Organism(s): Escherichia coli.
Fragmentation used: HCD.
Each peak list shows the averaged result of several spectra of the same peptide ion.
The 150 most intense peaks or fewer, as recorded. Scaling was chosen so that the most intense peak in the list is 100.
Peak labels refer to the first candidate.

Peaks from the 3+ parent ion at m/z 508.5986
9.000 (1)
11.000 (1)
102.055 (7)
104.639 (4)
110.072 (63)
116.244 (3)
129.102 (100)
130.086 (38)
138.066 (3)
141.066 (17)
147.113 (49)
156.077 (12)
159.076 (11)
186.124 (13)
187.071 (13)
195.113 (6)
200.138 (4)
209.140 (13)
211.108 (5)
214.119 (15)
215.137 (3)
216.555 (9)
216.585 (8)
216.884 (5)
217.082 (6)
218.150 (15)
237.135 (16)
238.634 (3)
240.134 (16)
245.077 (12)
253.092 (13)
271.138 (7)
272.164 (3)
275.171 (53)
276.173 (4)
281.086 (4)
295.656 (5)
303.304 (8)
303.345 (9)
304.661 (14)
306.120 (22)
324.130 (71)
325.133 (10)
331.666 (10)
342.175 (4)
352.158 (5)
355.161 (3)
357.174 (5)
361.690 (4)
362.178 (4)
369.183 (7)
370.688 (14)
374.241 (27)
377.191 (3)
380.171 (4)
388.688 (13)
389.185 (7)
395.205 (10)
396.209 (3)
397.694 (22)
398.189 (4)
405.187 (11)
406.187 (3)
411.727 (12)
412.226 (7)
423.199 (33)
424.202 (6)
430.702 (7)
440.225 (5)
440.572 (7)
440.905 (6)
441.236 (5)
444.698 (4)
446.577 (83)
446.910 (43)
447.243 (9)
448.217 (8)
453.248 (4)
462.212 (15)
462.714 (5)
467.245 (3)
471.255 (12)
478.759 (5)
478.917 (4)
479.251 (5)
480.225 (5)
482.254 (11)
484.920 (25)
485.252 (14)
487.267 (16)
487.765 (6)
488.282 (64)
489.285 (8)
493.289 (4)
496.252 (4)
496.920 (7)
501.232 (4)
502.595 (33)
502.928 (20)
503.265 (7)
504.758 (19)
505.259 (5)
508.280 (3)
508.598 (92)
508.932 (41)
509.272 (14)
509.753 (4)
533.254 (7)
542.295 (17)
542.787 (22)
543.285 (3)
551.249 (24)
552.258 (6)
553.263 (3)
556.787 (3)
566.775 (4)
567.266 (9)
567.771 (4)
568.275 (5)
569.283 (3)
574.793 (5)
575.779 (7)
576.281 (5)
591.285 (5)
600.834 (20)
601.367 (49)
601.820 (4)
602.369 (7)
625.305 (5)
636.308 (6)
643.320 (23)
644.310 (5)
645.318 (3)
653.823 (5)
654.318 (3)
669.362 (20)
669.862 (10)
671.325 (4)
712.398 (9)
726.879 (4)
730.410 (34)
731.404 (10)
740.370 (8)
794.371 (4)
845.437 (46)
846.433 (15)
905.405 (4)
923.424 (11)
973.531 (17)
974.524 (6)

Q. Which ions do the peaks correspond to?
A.
147.113	y1
218.150	y2
275.171	y3
374.241	y4
488.282	y5
601.367	y6
730.410	y7
973.531	y9
487.267	y9^2
600.834	y11^2
669.362	y12^2
446.577	y12^3
726.879	y13^2
484.920	y13^3
187.071	b2
324.130	b3
423.199	b4
369.183	b6^2
794.371	b7
397.694	b7^2
923.424	b8
462.212	b8^2
575.779	b10^2
625.305	b11^2
653.823	b12^2
129.102	y1-18
130.086	y1-17
200.138	y2-18
471.255	y5-17
712.398	y7-18
478.759	y9-17^2
542.295	y10-18^2
542.787	y10-17^2
306.120	b3-18
405.187	b4-18
388.688	b7-18^2
389.185	b7-17^2
905.405	b8-18
566.775	b10-18^2
567.266	b10-17^2
159.076	a2
395.205	a4
502.595	parent-18^3
508.598	parent^3
186.124	internal NV-28
209.140	internal HV-28
214.119	internal NV
237.135	internal HV
253.092	internal DH
271.138	internal NVG
342.175	internal NVGA
352.158	internal DHV
357.174	internal EIN
480.225	internal DHVQ
501.232	internal QK[Carboxymethyl]GE
102.055	imm. E
110.072	imm. H
276.173	y3 M+1
325.133	b3 M+1
396.209	a4 M+1
406.187	b4-18 M+1
424.202	b4 M+1
446.910	y12^3 M+1
447.243	y12^3 M+2
462.714	b8^2 M+1
485.252	y13^3 M+1
487.765	y9^2 M+1
489.285	y5 M+1
502.928	parent-18^3 M+1
503.265	parent-18^3 M+2
508.932	parent^3 M+1
509.272	parent^3 M+2
543.285	y10-17^2 M+1
567.771	b10-17^2 M+1
568.275	b10-17^2 M+2
576.281	b10^2 M+1
602.369	y6 M+1
654.318	b12^2 M+1
669.862	y12^2 M+1
731.404	y7 M+1
974.524	y9 M+1

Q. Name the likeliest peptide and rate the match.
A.
- ADHVQK[Carboxymethyl]GEINVGAK - 0.99